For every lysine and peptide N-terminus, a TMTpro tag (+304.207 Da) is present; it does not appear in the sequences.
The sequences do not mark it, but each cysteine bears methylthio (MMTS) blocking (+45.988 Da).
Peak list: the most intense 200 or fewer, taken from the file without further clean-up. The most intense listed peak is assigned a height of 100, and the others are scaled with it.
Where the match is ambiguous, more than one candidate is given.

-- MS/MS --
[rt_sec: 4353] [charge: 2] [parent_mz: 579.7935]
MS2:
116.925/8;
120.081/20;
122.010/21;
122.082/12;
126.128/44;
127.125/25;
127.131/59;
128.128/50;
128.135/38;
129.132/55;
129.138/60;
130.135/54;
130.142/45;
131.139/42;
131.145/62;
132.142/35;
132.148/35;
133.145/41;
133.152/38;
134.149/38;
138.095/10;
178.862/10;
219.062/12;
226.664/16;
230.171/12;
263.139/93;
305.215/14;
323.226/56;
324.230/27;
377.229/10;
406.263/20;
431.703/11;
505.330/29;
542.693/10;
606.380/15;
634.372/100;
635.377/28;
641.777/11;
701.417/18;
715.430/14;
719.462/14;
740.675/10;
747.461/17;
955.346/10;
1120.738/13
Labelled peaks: 263.139 -> y2 +PF; 406.263 -> b1 +T; 505.330 -> b2 +V; 634.372 -> b3 +E; 747.461 -> b4 +I; 606.380 -> a3; 719.462 -> a4; 120.081 -> immonium F; 305.215 -> intact tag; 126.128 -> reporter ion; 127.125 -> reporter ion; 127.131 -> reporter ion; 128.128 -> reporter ion; 128.135 -> reporter ion; 129.132 -> reporter ion; 129.138 -> reporter ion; 130.135 -> reporter ion; 130.142 -> reporter ion; 131.139 -> reporter ion; 131.145 -> reporter ion; 132.142 -> reporter ion; 132.148 -> reporter ion; 133.145 -> reporter ion; 133.152 -> reporter ion; 134.149 -> reporter ion; 635.377 -> b3 M+1
Top hit: TVEICPF (95%)
Calculated mass: 1157.5785 Da; Explained intensity: 79%; Bond coverage: 5 of 6; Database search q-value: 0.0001; Taxon: Homo sapiens; Measured neutral mass: 1157.572 Da; Specificity: one end was not made by the enzyme; Order taken from the database: P6-F7

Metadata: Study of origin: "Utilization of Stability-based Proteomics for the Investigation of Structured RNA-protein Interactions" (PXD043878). The sample originates from Homo sapiens. Conditions of this sample: strain: LNCaP; material: nuclear lysate. Digestion of the proteins employed trypsin. Fragment spectra were generated by HCD and measured on Orbitrap Exploris 480.